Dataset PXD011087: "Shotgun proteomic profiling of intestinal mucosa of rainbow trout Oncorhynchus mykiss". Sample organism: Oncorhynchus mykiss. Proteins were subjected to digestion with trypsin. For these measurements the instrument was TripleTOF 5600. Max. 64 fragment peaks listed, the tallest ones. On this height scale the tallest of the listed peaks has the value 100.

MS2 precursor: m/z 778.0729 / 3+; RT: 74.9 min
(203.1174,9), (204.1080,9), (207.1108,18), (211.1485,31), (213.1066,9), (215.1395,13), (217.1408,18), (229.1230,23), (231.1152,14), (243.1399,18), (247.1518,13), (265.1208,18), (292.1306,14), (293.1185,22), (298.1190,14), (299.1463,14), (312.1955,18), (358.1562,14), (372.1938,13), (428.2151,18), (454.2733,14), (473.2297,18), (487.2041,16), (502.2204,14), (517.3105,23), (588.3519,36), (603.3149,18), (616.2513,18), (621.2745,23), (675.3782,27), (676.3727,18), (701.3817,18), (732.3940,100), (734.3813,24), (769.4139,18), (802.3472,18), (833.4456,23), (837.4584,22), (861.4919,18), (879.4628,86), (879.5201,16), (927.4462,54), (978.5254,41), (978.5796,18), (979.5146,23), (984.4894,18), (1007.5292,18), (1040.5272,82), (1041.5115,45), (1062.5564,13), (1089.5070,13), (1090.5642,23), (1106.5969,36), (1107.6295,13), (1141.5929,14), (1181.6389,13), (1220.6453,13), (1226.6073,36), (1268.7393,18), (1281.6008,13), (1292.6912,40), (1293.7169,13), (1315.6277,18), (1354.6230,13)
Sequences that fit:
1. NKEEDPTLLWQVFGSATGLAR - 99%
PTMs: none | Elemental formula: C104H162N28O33 | Calculated monoisotopic mass: 2331.1859 Da | Error: +4.7 ppm | Explained intensity: 42% | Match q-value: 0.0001 | Order not shown by the fragments: N1-E3, E4-D5, P6-L8, T17-R21
Fragment assignments: {"TL internal": 215.1395, "FGS internal": 292.1306, "b3": 372.1938, "y5": 517.3105, "y6": 588.3519, "b5": 616.2513, "y7": 675.3782, "y8": 732.3940, "y9": 879.4628, "b8": 927.4462, "y10": 978.5254, "b9": 1040.5272, "y11": 1106.5969, "b10": 1226.6073, "y12": 1292.6912}